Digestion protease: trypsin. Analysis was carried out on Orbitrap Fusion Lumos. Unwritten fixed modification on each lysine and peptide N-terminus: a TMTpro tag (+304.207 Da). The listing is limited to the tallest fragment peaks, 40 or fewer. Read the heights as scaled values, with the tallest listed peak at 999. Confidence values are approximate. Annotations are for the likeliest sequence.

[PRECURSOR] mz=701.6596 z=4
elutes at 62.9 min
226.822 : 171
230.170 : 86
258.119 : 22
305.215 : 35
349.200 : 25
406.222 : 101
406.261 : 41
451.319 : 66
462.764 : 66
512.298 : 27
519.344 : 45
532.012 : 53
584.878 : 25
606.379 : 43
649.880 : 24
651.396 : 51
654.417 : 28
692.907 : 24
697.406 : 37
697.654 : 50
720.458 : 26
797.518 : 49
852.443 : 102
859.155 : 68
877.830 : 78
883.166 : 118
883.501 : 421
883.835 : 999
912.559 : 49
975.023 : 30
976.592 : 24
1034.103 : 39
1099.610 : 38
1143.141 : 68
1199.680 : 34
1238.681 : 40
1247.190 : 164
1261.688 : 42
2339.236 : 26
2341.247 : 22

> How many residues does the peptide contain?
17 residues.

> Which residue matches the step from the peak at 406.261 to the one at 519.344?
Taking the difference yields 113.083, in agreement with leucine or isoleucine (L/I), residue mass 113.084.

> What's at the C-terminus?
Residue: lysine (K).

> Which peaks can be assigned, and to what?
451.32 y1 +K; 584.88 y5++; 797.52 y9++; 532.01 y9+++; 912.56 y11++ +TE; 976.59 y12++ +Q; 651.40 y12+++; 1034.10 y13++ +D; 1143.14 y15++ +SM; 1199.68 y16++ +I; 406.26 b1 +T; 519.34 b2 +I; 606.38 b3 +S; 852.44 b5 +MD; 654.42 y6-NH3++; 697.41 p-NH3++++; 305.22 intact tag; 697.65 p-NH3++++ isotope

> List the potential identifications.
1) TISMDQTEGLVRGEKVK (98%)

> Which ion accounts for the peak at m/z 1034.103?
m/z 1034.103 corresponds to y13++, i.e. the last 13 residues (DQTEGLVRGEKVK), charge 2+.

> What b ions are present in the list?
b1, b2, b3 and b5.

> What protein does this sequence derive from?
ATP synthase subunit beta (atpD, Q6MGM7), residues 59 to 75.